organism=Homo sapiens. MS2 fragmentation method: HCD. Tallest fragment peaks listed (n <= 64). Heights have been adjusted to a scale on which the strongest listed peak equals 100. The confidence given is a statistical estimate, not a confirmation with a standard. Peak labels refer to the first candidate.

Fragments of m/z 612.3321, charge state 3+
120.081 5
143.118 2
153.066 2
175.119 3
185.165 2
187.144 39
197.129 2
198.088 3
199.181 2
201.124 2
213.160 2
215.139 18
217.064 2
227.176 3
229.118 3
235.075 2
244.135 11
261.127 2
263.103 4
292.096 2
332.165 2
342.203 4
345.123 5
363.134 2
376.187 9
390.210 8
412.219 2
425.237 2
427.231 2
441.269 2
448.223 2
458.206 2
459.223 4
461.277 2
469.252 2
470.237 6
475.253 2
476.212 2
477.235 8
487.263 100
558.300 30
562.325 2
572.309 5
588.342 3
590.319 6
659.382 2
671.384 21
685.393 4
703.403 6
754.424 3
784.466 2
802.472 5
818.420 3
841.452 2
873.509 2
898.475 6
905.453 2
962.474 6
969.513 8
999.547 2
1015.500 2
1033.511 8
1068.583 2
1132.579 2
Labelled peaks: 175.119 = y1, 390.210 = y4, 487.263 = y5, 244.135 = y5(2+), 558.300 = y6, 671.384 = y7, 818.420 = y8, 905.453 = y9, 962.474 = y10, 1033.511 = y11, 1132.579 = y12, 215.139 = b2, 477.235 = b4, 590.319 = b5, 703.403 = b6, 802.472 = b7, 873.509 = b8, 469.252 = y5-18, 470.237 = y5-17, 754.424 = y8-64, 841.452 = y9-64, 898.475 = y10-64, 969.513 = y11-64, 1015.500 = y11-18, 1068.583 = y12-64, 197.129 = b2-18, 459.223 = b4-18, 572.309 = b5-18, 685.393 = b6-18, 784.466 = b7-18, 999.547 = b10-18, 187.144 = a2, 562.325 = a5, 185.165 = internal-LV-28, 199.181 = internal-IL-28, 201.124 = internal-DI-28, 213.160 = internal-LV, 217.064 = internal-SM(ox)-18, 227.176 = internal-IL, 229.118 = internal-DI, 235.075 = internal-SM(ox), 261.127 = internal-M(ox)L, 263.103 = internal-FD, 292.096 = internal-GSM(ox), 332.165 = internal-M(ox)LA, 342.203 = internal-DIL, 363.134 = internal-AGSM(ox), 376.187 = internal-LFD, 441.269 = internal-DILV, 120.081 = imm(F)
Possible identities:
#1 TLFDILVAGSM(ox)LAPGGTR (confidence 99%)
Error: +4.7 ppm
Explained intensity: 92%
Backbone bonds with an ion: 13 of 17
From protein: eIF5-mimic protein 1 (BZW2, Q9Y6E2)
Location: 67-84
Protein's organism: Homo sapiens
Observed mass: 1833.974 Da
Residues whose order the peaks leave open: T1-L2, F3-D4, G15-T17